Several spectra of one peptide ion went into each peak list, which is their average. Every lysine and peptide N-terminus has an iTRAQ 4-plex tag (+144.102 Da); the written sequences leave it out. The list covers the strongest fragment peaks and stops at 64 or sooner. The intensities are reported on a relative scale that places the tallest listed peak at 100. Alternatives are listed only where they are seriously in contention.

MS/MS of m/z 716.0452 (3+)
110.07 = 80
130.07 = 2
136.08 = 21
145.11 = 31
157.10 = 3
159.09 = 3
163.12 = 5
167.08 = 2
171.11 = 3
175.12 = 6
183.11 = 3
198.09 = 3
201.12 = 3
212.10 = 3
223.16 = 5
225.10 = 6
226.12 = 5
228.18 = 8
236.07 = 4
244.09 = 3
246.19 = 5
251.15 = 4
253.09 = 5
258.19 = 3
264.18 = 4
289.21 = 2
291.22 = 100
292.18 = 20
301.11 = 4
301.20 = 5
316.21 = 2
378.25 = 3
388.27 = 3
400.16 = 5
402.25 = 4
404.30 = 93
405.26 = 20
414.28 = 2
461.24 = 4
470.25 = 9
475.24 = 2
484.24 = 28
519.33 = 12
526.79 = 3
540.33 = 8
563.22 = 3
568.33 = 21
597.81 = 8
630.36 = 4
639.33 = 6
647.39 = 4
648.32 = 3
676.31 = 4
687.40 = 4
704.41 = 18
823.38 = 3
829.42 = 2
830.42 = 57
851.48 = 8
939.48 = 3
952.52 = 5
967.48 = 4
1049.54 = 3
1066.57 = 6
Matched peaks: 291.22 (y1), 404.30 (y2), 519.33 (y3), 647.39 (y4), 704.41 (y5), 851.48 (y6), 952.52 (y7), 1066.57 (y8), 292.18 (b1), 405.26 (b2), 568.33 (b3), 830.42 (b5), 967.48 (b6), 484.24 (b6++), 597.81 (b8++), 630.36 (y4-NH3), 1049.54 (y8-NH3), 475.24 (b6-H2O++), 639.33 (b9-H2O++), 264.18 (a1), 540.33 (a3), 939.48 (a6), 223.16 (int. HI-CO), 225.10 (int. DH-CO), 244.09 (int. QD), 251.15 (int. HI), 253.09 (int. DH), 301.11 (int. GQD), 400.16 (int. FDH), 563.22 (int. YFDH), 110.07 (immonium H), 136.08 (immonium Y), 145.11 (cleaved tag)
Possible sequences:
  FIYFDHINTFGQDIK [0.99]
Modified residues: only the fixed ones | Elemental formula: C97[13C]6H148N22[15N]2O26 | Theoretical neutral mass: 2145.1139 Da | Share of listed intensity explained: 84% | Order not shown by the fragments: F4-D5

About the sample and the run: The sample derives from Plasmodium falciparum. MS2 fragmentation method: HCD.